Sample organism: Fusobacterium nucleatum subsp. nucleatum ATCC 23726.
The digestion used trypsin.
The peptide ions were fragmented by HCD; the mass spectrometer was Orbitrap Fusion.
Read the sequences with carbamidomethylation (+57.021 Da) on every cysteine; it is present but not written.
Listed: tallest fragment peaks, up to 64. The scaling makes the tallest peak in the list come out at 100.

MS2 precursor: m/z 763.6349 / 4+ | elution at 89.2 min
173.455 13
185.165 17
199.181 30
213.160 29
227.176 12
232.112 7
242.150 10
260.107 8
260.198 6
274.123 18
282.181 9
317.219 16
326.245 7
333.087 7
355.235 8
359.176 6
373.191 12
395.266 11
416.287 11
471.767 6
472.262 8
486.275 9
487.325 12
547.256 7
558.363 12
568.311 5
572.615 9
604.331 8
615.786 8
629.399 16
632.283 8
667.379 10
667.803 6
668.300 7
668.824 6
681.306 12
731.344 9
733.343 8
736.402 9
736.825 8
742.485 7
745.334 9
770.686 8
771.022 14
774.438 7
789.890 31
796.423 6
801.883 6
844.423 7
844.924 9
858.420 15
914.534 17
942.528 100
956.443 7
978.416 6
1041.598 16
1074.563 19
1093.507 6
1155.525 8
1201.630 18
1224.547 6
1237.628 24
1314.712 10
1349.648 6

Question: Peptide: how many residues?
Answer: Number of residues: 27.

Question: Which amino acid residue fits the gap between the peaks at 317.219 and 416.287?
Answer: Delta = 99.068; match: valine (V) (residue mass 99.068).

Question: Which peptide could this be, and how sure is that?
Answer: ILQMHANNREEIEHVYCGDIAAAVGLK
Reliability: confident

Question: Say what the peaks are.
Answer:
260.20 y2
317.22 y3
416.29 y4
487.33 y5
558.36 y6
629.40 y7
742.49 y8
914.53 y10
1074.56 y11
1237.63 y12
227.18 b2
355.24 b3
486.28 b4
668.82 b11(2+)
789.89 b13(2+)
858.42 b14(2+)
572.62 b14(3+)
1155.53 b19(2+)
770.69 b19(3+)
199.18 a2
242.15 internal-AAV
333.09 internal-CGD
373.19 internal-LQM
771.02 b19(3+) 13C
Probable co-eluting peptide: VIICVPAGITQVEK [z=2] - b2 213.16, b3 326.25, y5 604.33, y7 774.44, y9 942.53, y10 1041.60, y11 1201.63, y12 1314.71